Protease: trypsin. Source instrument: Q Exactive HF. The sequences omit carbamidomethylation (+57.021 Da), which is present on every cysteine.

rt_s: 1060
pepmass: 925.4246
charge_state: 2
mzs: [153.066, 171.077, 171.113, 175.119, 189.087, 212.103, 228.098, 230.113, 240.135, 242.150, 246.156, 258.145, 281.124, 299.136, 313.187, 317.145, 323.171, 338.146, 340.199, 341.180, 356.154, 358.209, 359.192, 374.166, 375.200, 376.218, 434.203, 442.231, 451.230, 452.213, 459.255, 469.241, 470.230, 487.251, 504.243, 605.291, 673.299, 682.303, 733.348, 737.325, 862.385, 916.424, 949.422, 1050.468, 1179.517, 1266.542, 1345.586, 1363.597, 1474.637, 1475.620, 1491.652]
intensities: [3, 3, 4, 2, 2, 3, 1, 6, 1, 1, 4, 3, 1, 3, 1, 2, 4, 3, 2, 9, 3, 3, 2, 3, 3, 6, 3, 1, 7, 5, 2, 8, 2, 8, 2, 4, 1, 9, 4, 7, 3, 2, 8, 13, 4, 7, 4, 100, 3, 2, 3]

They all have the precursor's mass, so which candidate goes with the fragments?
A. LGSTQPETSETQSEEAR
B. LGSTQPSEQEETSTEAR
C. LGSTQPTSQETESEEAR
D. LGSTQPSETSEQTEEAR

LGSTQPSETSEQTEEAR (D). Matching b and y ions: 13 for A, 13 for B, 12 for C and 18 for D.

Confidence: firm
Assigned peaks: 175.119 -> y1; 246.156 -> y2; 375.200 -> y3; 504.243 -> y4; 605.291 -> y5; 733.348 -> y6; 862.385 -> y7; 949.422 -> y8; 1050.468 -> y9; 1179.517 -> y10; 1266.542 -> y11; 1363.597 -> y12; 682.303 -> y12^2+; 1491.652 -> y13; 171.113 -> b2; 258.145 -> b3; 359.192 -> b4; 487.251 -> b5; 1345.586 -> y12-18; 673.299 -> y12-18^2+; 1474.637 -> y13-17; 737.325 -> y13-18^2+; 240.135 -> b3-18; 341.180 -> b4-18; 469.241 -> b5-18; 459.255 -> a5; 916.424 -> prec-18^2+; 171.077 -> ST-18 internal; 189.087 -> ST internal; 212.103 -> TQ-18 internal; 230.113 -> TQ internal; 299.136 -> STQ-18 internal; 317.145 -> STQ internal; 374.166 -> GSTQ internal